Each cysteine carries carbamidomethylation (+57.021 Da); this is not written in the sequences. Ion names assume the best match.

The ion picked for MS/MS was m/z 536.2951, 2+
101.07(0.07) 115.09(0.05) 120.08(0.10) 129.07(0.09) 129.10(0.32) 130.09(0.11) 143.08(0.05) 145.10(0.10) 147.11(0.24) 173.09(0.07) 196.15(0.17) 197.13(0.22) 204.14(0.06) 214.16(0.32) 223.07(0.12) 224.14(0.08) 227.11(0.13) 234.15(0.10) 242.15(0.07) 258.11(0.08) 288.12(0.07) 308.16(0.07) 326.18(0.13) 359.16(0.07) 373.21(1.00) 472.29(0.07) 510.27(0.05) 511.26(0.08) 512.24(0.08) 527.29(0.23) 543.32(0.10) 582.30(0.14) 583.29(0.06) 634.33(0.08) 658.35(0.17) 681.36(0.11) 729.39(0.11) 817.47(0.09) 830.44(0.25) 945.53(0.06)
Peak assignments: 101.07 (a1) | 129.10 (y1-H2O) | 130.09 (y1-NH3) | 145.10 (int TA-CO) | 147.11 (y1) | 173.09 (int TA) | 197.13 (int VP) | 214.16 (a2) | 224.14 (b2-H2O) | 227.11 (int PE) | 242.15 (b2) | 258.11 (int ADA) | 288.12 (int TAD) | 326.18 (b3-NH3) | 359.16 (int TADA) | 373.21 (y3) | 472.29 (y4) | 511.26 (b5-H2O) | 512.24 (b5-NH3) | 527.29 (parent-H2O^2) | 543.32 (y5) | 582.30 (b6-H2O) | 658.35 (y6) | 681.36 (b7-H2O) | 729.39 (y7) | 830.44 (y8)
Suggested sequence: QITADAVPEK (high)
Modifications: none
Formula: C46H78N12O17
Bonds covered: 7 of 9
Protein: Cell shape-determining protein MreC (mreC, A0AAW9K013)
Position in protein: 213-222
Organism: Carnobacterium maltaromaticum
Residues whose order the peaks leave open: Q1-I2, P8-E9

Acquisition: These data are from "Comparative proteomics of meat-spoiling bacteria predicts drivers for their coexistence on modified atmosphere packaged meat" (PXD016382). The peptides come from proteins digested with trypsin. The measurements used Q Exactive HF-X as the mass spectrometer and HCD for fragmentation.